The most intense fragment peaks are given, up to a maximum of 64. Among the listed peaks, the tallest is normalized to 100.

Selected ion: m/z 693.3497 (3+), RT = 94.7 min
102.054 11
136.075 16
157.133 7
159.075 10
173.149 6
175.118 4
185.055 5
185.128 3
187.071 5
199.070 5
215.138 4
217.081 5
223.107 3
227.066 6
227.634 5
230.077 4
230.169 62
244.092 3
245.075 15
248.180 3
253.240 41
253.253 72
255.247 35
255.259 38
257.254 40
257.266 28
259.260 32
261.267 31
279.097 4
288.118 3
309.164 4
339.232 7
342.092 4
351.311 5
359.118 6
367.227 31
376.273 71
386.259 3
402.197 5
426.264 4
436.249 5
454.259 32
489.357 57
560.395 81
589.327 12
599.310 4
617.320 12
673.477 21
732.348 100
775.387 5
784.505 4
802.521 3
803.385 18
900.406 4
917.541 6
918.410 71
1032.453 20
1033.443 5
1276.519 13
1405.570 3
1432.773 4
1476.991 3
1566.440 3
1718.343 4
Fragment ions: y1 +K[+229.1629] = 376.27, y2 +L = 489.36, y3 +A = 560.40, y4 +L = 673.48, y5 +E = 802.52, y6 +D = 917.54, b1 +[+229.1629]-H = 367.23, b2 +S = 454.26, b2^2+ = 227.63, b3 +Y = 617.32, b3^2+ = 309.16, b4 +D = 732.35, b5 +A = 803.39, b5^2+ = 402.20, b6 +D = 918.41, b7 +N = 1032.45, b9 +ED = 1276.52, b10 +E = 1405.57, y5-H2O = 784.51, b2-H2O = 436.25, b3-H2O = 599.31, b6-H2O = 900.41, a1 = 339.23, a2 = 426.26, a3 = 589.33, a5 = 775.39, internal-LA-CO = 157.13, internal-DA-CO = 159.08, internal-LA = 185.13, internal-DA = 187.07, internal-ED-CO = 217.08, internal-ED-H2O = 227.07, internal-DN = 230.08, internal-NE = 244.09, internal-ED = 245.08, internal-YD = 279.10, internal-DNE = 359.12, imm. E = 102.05, imm. Y = 136.08, tag ion = 230.17
Putative peptide: [+229.1629]-HSYDADNEDELALK[+229.1629] (99%)
Molecular formula: C84[13C]8H142N20[15N]2O32 | Calculated monoisotopic mass: 2077.0370 Da | Error: -4.7 ppm | Intensity explained: 66% | Bond coverage: 13 of 13 | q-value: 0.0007 | From protein: CD2-associated protein (MGAL_10B038429, A0A8B6DVJ3) | Taxon: Mytilus galloprovincialis | Neutral mass: 2077.027 Da

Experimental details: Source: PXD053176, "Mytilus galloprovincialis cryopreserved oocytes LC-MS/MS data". Species sampled: Mytilus galloprovincialis. Cleaved with trypsin. For these measurements the instrument was LTQ Orbitrap Elite.